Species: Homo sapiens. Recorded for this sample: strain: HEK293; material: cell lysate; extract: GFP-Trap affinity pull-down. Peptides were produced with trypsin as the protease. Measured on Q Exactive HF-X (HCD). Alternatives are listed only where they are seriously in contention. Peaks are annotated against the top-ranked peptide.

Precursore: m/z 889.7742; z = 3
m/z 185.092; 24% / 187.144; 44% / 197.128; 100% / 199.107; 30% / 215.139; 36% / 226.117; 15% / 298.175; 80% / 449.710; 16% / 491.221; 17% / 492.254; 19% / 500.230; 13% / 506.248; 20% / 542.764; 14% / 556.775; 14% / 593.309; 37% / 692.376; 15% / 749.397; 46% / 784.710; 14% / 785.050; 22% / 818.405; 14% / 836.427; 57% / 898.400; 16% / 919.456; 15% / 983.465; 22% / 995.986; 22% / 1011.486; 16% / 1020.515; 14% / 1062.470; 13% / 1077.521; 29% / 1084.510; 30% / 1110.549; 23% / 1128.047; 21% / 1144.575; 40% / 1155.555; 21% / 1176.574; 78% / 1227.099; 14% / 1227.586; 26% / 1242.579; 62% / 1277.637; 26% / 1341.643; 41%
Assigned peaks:
- 492.254: y(4)
- 593.309: y(5)
- 692.376: y(6)
- 749.397: y(7)
- 836.427: y(8)
- 983.465: y(9)
- 1084.510: y(10)
- 542.764: y(10)^2
- 1155.555: y(11)
- 1242.579: y(12)
- 1341.643: y(13)
- 995.986: y(19)^2
- 1077.521: y(20)^2
- 1128.047: y(21)^2
- 1176.574: y(22)^2
- 1227.099: y(23)^2
- 1277.637: y(24)^2
- 215.139: b(2)
- 1020.515: y(10)-CH4SO
- 1144.575: y(22)-CH4SO^2
- 197.128: b(2)-H2O
- 298.175: b(3)-H2O
- 187.144: a(2)
- 199.107: internal-TP
Proposed sequence: LTTPTYGDLNHLVSATM(ox)SGVTTCLR (prob. 99%)
Error: -1.4 ppm
Residues the ladder does not order: G7-L12, T22-R25